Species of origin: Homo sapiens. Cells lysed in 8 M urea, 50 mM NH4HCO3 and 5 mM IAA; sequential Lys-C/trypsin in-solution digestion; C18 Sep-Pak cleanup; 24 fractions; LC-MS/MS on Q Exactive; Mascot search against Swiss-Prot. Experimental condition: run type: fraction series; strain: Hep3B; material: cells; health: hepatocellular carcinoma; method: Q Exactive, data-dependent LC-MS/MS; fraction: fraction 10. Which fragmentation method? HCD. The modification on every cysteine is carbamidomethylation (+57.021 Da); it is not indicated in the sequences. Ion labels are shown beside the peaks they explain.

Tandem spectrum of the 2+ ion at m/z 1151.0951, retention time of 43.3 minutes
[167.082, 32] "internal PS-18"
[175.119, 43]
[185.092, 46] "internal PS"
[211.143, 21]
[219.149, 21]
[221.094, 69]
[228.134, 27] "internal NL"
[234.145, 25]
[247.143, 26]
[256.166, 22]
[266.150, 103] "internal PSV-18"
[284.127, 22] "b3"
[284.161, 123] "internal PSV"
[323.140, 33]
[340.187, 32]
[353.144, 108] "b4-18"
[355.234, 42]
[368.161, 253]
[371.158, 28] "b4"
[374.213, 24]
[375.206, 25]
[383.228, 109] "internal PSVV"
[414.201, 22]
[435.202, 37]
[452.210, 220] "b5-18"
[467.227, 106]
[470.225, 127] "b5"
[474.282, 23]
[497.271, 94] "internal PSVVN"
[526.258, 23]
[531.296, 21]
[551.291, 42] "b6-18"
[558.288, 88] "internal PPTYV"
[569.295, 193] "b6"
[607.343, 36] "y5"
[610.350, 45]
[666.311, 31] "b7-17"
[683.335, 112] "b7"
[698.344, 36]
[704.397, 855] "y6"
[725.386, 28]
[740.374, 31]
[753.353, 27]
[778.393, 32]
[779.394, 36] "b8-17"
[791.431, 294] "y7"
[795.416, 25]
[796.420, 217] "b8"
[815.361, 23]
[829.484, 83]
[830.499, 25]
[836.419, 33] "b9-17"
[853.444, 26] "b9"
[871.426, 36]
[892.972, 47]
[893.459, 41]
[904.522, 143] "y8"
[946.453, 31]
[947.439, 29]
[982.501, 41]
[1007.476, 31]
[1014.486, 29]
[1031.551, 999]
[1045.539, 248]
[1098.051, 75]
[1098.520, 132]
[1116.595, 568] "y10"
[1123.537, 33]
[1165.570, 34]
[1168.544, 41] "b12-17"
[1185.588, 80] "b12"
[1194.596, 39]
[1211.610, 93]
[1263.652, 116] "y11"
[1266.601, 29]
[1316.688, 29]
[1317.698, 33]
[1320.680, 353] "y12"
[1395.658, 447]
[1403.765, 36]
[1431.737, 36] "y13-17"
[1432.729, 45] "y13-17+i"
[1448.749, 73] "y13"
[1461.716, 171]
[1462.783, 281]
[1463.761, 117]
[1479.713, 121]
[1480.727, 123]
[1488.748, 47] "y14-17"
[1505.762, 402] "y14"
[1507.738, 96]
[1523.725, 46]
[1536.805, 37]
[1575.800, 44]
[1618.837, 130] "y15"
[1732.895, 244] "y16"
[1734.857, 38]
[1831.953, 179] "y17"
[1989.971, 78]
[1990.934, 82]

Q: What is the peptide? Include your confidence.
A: ADPSVVNLGQGFPDISPPTYVK (almost certain)

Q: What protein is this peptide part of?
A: Kynurenine--oxoglutarate transaminase 3 (KYAT3, Q6YP21), residues 61 to 82.

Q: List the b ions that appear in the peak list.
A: b3, b4, b5, b6, b7, b8, b9 and b12.

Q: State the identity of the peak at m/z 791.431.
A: The ion observed at m/z 791.431 is y7. It represents the last 7 residues (SPPTYVK), charge 1+.